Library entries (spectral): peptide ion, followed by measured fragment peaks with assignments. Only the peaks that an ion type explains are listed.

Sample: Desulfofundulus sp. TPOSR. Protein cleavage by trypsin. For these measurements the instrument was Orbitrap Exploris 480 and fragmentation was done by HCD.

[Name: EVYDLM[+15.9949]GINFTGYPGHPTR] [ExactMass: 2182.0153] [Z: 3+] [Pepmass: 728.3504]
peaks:
{102.056, 0.10} a1;
{110.071, 0.12} Imm-H;
{120.081, 0.24} Imm-F;
{136.076, 0.69} Imm-Y;
{175.119, 0.12} y1;
{201.124, 0.69} a2;
{211.110, 0.09} b2-H2O;
{229.119, 0.28} b2;
{279.098, 0.23} internal-YD;
{318.152, 0.09} internal-LM[+15.9949]G;
{332.681, 0.31} y6 2+;
{373.221, 0.43} y3;
{374.173, 0.07} b3-H2O;
{392.185, 0.10} b3;
{489.199, 0.19} b4-H2O;
{493.250, 0.06} y9 2+;
{510.281, 0.06} y4;
{539.220, 0.06} internal-YDLM[+15.9949];
{567.301, 0.11} y5;
{602.284, 0.05} b5-H2O;
{623.810, 0.07} y11 2+;
{664.354, 1.00} y6;
{708.860, 0.13} y13 2+;
{782.370, 0.12} y14 2+;
{827.421, 0.13} y7;
{884.441, 0.47} y8;
{985.490, 0.34} y9;
{1132.554, 0.16} y10;
{1246.591, 0.23} y11;
{1416.724, 0.10} y13
END
Estimated probability: 99%

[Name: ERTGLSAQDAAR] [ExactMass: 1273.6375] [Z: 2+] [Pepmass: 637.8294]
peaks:
{101.072, 0.16} Imm-Q;
{112.088, 0.14} Imm-R-NH3;
{158.094, 0.11} y1-NH3;
{175.120, 0.43} y1;
{229.130, 0.11} y2-NH3;
{246.159, 0.27} y2;
{269.127, 0.12} b2-NH3;
{286.153, 0.10} b2;
{317.196, 0.72} y3;
{564.799, 0.10} y11-NH3 2+;
{573.307, 0.73} y11 2+;
{628.819, 1.00} p-H2O 2+;
{718.362, 0.21} y7;
{831.429, 0.10} y8;
{888.457, 0.10} y9;
{958.459, 0.77} b9;
{989.517, 0.27} y10;
{1029.491, 0.20} b10;
{1100.552, 0.10} b11
END
Estimated probability: 99%